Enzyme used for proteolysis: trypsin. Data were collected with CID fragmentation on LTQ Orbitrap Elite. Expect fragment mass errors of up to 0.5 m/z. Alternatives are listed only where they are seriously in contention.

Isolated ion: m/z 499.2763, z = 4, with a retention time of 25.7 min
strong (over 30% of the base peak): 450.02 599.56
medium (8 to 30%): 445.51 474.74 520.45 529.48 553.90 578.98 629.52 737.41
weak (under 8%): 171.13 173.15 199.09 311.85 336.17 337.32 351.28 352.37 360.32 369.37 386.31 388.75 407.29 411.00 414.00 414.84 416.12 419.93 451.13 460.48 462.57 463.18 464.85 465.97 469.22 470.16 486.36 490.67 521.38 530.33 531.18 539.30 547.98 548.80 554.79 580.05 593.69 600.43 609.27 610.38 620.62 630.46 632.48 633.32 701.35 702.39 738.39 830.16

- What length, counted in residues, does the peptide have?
  Its length is 18 residues.

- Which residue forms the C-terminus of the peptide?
  It is arginine (R).

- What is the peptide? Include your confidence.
  - VVHASDKTVEVKPGMK[Acetyl]AR [0.98]

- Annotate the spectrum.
  171.13 → a2
336.17 → b3
351.28 → y6^2
369.37 → b7^2
520.45 → y9-18^2
529.48 → y9^2
553.90 → y15^3
578.98 → y10^2
599.56 → y16^3
609.27 → b6
610.38 → b6 13C
629.52 → y11^2
701.35 → y6
702.39 → y6 13C
737.41 → b7
738.39 → b7 13C

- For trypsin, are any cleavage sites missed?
  1 missed, following K7.

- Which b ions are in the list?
  b3, b6 and b7.

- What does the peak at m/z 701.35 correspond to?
  m/z: 701.35 | Ion: y6 | Description: the last 6 residues (PGMKAR), charge 1+